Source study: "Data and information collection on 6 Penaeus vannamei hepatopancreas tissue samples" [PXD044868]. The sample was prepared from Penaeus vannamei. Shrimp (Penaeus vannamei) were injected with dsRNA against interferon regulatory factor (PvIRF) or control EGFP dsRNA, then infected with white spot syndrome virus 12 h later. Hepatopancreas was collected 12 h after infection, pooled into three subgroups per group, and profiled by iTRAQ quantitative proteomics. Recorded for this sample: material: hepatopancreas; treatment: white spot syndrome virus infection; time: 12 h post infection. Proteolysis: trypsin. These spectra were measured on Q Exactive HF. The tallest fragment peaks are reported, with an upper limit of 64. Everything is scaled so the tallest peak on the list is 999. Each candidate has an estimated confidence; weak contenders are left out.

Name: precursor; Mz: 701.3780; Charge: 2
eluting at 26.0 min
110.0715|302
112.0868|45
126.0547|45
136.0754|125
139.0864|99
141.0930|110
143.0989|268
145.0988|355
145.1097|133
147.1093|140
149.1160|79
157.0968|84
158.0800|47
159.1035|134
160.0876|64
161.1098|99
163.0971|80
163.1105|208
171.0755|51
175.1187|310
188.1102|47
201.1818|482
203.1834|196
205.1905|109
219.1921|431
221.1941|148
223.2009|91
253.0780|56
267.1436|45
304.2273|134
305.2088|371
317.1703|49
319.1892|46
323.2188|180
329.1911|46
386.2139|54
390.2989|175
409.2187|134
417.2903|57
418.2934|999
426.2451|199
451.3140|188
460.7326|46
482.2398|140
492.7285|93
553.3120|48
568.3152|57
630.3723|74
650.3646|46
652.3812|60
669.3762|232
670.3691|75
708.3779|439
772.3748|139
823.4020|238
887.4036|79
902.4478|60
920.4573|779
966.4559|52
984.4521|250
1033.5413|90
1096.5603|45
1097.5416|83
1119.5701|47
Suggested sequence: (itraq8)-LPN(deam)GM(ox)AAPPGR, probability 99%
Molecular formula: C53[13C]7H100N17[15N]O18S
Precursor error: +1.8 ppm
Bond coverage: 7 of 10
From protein: Putative hemocytin (C7M84_019118, A0A3R7P7D5)
Residues: 963-973
Taxon: Penaeus vannamei
Order taken from the database: G4-M5, P9-G10
Ions assigned:
ion	m/z
b1	418.2934
y10-CH4SO	920.4573
y8-CH4SO	708.3779
tag ion	305.2088
y1	175.1187
y10	984.4521
y9-CH4SO	823.4020
b4-H2O	669.3762
y4	426.2451
a1	390.2989
y8	772.3748
y4-NH3	409.2187
y10++	492.7285
y9	887.4036
b4-NH3	670.3691
b3	630.3723
y6	568.3152
y10-CH4SO++	460.7326
y3	329.1911
imm(R-NH3)	112.0868